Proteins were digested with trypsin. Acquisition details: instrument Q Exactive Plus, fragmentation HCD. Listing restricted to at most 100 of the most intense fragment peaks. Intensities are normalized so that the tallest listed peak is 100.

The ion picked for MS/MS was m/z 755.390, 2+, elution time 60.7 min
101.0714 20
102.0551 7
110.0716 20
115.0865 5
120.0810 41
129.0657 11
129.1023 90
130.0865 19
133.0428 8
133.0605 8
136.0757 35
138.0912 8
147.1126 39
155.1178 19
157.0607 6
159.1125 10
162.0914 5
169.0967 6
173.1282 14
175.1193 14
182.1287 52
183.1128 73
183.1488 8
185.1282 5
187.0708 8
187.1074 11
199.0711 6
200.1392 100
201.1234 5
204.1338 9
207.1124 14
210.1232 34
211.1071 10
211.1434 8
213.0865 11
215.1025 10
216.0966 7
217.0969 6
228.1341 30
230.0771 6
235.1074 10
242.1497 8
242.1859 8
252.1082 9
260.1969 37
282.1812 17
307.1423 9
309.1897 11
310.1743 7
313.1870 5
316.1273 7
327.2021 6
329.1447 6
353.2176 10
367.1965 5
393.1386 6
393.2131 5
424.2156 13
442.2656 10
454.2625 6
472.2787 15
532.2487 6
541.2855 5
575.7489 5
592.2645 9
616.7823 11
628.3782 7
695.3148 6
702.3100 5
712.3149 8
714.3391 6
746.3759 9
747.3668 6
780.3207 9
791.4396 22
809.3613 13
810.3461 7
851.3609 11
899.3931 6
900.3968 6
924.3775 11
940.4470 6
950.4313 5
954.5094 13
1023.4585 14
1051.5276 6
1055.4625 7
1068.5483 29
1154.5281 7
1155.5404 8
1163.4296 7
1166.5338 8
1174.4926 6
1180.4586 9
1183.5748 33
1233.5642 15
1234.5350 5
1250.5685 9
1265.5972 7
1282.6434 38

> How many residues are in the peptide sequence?
Its length is 12 residues.

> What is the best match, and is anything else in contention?
QVVDNYYRPDLK 0.99

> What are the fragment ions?
  147.1126 y1
  260.1969 y2
  472.2787 y4
  628.3782 y5
  791.4396 y6
  954.5094 y7
  1068.5483 y8
  1183.5748 y9
  1282.6434 y10
  228.1341 b2
  327.2021 b3
  129.1023 y1-H2O
  130.0865 y1-NH3
  242.1859 y2-H2O
  454.2625 y4-H2O
  1051.5276 y8-NH3
  210.1232 b2-H2O
  211.1071 b2-NH3
  309.1897 b3-H2O
  310.1743 b3-NH3
  424.2156 b4-H2O
  702.3100 b6-NH3
  1233.5642 b10-NH3
  616.7823 b10-H2O^2
  101.0714 a1
  200.1392 a2
  746.3759 precursor-H2O^2
  187.1074 internal VD-CO
  213.0865 internal PD
  215.1025 internal VD
  230.0771 internal DN
  329.1447 internal VDN
  393.1386 internal DNY
  532.2487 internal YRPD
  136.0757 immonium Y

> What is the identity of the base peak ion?
The ion at m/z 200.1392 is a2, corresponding to the first 2 residues (QV), charge 1+, minus CO.

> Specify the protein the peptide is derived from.
Large ribosomal subunit protein eL28z (RPL28A, O82204), residues 104 to 115; the same sequence is also encoded elsewhere (other genes: 2).